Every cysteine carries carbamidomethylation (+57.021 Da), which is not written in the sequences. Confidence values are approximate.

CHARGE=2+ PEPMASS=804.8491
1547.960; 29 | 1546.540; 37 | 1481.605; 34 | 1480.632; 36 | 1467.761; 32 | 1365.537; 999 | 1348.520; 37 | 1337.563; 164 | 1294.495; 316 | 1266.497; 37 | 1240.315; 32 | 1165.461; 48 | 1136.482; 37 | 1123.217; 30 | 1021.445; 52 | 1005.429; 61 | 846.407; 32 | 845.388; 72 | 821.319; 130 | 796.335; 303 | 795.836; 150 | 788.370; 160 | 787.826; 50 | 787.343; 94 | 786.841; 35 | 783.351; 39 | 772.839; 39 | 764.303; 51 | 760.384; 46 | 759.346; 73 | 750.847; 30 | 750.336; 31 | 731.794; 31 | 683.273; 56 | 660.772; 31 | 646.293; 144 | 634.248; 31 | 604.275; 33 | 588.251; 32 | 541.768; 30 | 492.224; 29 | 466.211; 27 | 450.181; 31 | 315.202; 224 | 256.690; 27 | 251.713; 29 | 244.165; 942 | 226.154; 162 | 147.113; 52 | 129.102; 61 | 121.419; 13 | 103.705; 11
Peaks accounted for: y1 +K 147.113 | y2 +P 244.165 | y3 +A 315.202 | y5 +CE 604.275 | y6 +C 764.303 | y7 +G 821.319 | y9 +SL 1021.445 | y11^2 +RN 646.293 | b5 588.251 | b7 +SL 788.370 | b8 +G 845.388 | b9 +C 1005.429 | b10 +C 1165.461 | b11 +E 1294.495 | b12 +A 1365.537 | b12^2 683.273 | b13^2 +P 731.794 | y1-18 129.102 | y2-18 226.154 | b12-17 1348.520 | a11 1266.497 | precursor-18^2 795.836 | precursor-17^2 796.335
Best match: GMERNSLGCCEAPK (prob. 99%)
Modifications: only the fixed ones; Formula: C62H105N21O23S3; Precursor mass error: -1.1 ppm; Matched intensity: 78%; Bond coverage: 9 of 13

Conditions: Experimental condition: run type: standard. Fragmented using HCD. These are synthetic peptides, not a digest.